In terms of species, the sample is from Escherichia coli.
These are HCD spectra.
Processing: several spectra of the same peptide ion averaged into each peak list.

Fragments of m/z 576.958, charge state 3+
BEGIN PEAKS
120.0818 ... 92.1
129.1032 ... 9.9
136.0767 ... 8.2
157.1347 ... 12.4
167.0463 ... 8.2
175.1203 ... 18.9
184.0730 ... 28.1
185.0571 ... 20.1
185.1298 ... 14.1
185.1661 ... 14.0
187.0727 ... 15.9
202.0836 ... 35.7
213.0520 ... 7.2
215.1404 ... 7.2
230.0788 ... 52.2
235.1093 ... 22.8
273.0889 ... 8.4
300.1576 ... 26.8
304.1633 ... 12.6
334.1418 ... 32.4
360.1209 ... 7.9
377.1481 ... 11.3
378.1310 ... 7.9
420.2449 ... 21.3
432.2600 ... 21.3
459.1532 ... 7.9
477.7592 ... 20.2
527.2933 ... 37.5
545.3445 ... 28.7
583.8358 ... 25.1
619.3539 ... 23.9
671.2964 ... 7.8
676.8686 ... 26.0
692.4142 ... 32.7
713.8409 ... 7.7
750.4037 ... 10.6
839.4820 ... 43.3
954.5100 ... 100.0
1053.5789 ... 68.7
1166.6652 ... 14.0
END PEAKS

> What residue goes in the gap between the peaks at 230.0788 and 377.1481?
Difference 147.0693, in line with phenylalanine (F) (residue mass 147.0684).

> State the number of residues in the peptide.
Residues: 14.

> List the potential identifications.
NDFDALVDFFLKER (99%)

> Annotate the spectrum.
imm. F 120.08; int(AL-28) 157.13; y1 175.12; int(AL) 185.13; int(DA) 187.07; a2 202.08; b2-17 213.05; b2 230.08; int(DAL) 300.16; y2 304.16; int(FDA) 334.14; b3-17 360.12; b3 377.15; int(DFD) 378.13; y6^2+ 420.24; y3 432.26; y7^2+ 477.76; y8^2+ 527.29; y4 545.34; y9^2+ 583.84; y10^2+ 619.35; y11^2+ 676.87; y5 692.41; y12^2+ 750.40; y6 839.48; y7 954.51; y8 1053.58; y9 1166.67

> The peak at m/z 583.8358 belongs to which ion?
m/z 583.8358 is labelled y9^2+, which refers to the last 9 residues (LVDFFLKER), charge 2+.

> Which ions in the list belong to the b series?
b2 and b3.

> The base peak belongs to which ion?
m/z 954.5100 is due to y7, that is, the last 7 residues (DFFLKER), charge 1+.

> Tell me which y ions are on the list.
y1, y2, y3, y4, y5, y6, y7, y8, y9, y10, y11 and y12.